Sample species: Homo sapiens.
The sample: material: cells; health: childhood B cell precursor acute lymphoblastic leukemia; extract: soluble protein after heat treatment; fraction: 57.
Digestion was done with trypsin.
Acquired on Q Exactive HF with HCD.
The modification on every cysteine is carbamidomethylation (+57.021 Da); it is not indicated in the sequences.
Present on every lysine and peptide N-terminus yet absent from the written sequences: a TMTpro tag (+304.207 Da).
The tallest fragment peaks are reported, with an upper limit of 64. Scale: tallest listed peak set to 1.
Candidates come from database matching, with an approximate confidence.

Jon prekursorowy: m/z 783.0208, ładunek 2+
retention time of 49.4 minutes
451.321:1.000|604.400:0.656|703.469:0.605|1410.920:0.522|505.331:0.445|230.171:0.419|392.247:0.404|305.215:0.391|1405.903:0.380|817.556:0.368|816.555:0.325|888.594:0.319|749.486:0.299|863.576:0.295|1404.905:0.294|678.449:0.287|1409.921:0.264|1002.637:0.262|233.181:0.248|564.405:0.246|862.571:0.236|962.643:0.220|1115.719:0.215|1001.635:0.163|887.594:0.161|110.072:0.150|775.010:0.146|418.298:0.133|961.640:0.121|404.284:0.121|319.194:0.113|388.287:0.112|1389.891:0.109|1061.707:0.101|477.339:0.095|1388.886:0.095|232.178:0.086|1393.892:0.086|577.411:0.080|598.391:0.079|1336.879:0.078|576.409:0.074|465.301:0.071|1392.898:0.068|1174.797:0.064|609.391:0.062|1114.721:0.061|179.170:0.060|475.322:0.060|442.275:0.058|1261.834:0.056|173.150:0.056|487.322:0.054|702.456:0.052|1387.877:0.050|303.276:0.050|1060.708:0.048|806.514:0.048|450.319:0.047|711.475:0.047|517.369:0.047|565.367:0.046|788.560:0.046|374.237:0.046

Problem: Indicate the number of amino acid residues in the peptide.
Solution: The peptide is 9 residues long.

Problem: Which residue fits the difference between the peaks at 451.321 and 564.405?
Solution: Here the gap is 113.084, a match for leucine or isoleucine (L/I) with its residue mass of 113.084.

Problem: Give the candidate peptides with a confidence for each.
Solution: SLVVLANIK 99%

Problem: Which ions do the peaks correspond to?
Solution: 451.321 [y1 +K]; 564.405 [y2 +I]; 678.449 [y3 +N]; 749.486 [y4 +A]; 862.571 [y5 +L]; 961.640 [y6 +V]; 1060.708 [y7 +V]; 392.247 [b1 +S]; 505.331 [b2 +L]; 604.400 [b3 +V]; 703.469 [b4 +V]; 816.555 [b5 +L]; 887.594 [b6 +A]; 1001.635 [b7 +N]; 1114.721 [b8 +I]; 487.322 [b2-H2O]; 477.339 [a2]; 576.409 [a3]; 788.560 [a5]; 305.215 [intact tag]

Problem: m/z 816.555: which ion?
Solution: What appears at m/z 816.555 is b5, namely the first 5 residues (SLVVL), charge 1+.

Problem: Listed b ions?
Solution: b1, b2, b3, b4, b5, b6, b7 and b8.